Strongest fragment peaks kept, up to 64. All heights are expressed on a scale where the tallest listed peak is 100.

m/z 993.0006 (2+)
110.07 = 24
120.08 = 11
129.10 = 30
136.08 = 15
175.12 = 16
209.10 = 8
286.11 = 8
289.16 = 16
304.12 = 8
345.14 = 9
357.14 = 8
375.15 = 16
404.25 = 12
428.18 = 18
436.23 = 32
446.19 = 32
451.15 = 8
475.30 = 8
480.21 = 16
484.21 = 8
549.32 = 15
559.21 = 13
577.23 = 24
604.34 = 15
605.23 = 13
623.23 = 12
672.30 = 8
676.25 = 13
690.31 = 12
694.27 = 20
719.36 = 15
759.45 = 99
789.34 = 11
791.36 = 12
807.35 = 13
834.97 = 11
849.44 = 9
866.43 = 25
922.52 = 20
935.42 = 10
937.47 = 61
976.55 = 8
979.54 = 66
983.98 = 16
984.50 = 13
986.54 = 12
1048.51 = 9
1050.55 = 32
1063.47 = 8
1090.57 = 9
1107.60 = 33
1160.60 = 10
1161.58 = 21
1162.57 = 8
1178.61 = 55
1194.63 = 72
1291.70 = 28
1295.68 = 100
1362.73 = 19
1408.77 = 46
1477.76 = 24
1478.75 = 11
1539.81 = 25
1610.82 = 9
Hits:
#1 SSEAAMLTSQGYPLLFNR: 99%
Formula: C87H137N23O28S
Monoisotopic mass: 1983.9724 Da
Error: +7.2 ppm
Matched intensity: 53%
Cleavages seen: 14 of 17
Organism: Nitratidesulfovibrio vulgaris
Observed mass: 1983.987 Da
Order taken from the database: S1-E3, P13-L14
Peak identities: immonium F at 120.08, immonium Y at 136.08, y1+ at 175.12, b3-H2O+ at 286.11, y2+ at 289.16, b3+ at 304.12, b4-H2O+ at 357.14, b4+ at 375.15, b5-H2O+ at 428.18, y3+ at 436.23, b5+ at 446.19, y4+ at 549.32, b6+ at 577.23, b7-H2O+ at 672.30, b7+ at 690.31, y6+ at 759.45, b8+ at 791.36, y7+ at 922.52, y8+ at 979.54, b11+ at 1063.47, y9-NH3+ at 1090.57, y9+ at 1107.60, y10+ at 1194.63, y11+ at 1295.68, y12+ at 1408.77, y13+ at 1539.81

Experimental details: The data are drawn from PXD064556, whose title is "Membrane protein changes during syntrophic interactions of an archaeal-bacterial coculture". The study's record names Nitratidesulfovibrio vulgaris str. Hildenborough and Methanococcus maripaludis S2. Experimental condition: material: whole cells; medium: CCMA medium, anaerobic, 37 °C; time: stationary phase. The peptides come from proteins digested with trypsin. Fragmentation: HCD; instrument: Orbitrap Exploris 480.